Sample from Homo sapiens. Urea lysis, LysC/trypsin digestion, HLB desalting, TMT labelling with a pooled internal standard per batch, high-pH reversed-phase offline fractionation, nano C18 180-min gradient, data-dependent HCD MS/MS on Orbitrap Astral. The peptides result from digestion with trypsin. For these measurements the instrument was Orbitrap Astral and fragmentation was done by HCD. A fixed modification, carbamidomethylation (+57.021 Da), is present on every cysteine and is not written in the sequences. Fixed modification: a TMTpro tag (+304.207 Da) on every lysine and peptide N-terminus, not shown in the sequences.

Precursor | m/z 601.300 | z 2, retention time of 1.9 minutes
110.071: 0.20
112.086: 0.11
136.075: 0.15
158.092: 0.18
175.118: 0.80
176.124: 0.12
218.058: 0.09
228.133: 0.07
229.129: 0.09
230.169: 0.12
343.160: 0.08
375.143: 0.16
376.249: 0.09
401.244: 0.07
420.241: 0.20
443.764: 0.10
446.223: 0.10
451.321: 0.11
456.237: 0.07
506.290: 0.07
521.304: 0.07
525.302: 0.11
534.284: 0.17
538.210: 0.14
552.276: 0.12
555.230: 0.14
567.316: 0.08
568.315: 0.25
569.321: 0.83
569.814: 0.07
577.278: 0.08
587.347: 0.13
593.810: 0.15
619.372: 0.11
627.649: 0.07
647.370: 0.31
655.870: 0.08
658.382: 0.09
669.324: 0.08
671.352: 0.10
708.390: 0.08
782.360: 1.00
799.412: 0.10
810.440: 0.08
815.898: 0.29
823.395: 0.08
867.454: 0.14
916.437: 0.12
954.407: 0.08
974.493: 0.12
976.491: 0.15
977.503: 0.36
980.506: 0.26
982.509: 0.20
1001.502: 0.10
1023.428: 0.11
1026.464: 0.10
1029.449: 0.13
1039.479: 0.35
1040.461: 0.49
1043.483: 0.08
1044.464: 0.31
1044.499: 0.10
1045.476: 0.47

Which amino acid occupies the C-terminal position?
It is arginine (R).

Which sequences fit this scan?
DNLYGCR
ID confidence: 98%

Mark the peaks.
y1 (175.118); y4 (555.230); y6 (782.360); b1 (420.241); b2 (534.284); b3 (647.370); b4 (810.440); b5 (867.454); y1-NH3 (158.092); y3-NH3 (375.143); y4-NH3 (538.210); a2 (506.290); a3 (619.372); imm(R-NH3) (112.086); imm(Y) (136.075)

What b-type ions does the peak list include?
b1, b2, b3, b4 and b5.

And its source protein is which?
Adenosylhomocysteinase (AHCY, P23526), residues 190 to 196.

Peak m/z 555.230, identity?
The m/z 555.230 peak is y4, meaning the last 4 residues (YGCR), charge 1+.

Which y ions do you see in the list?
y1, y4 and y6.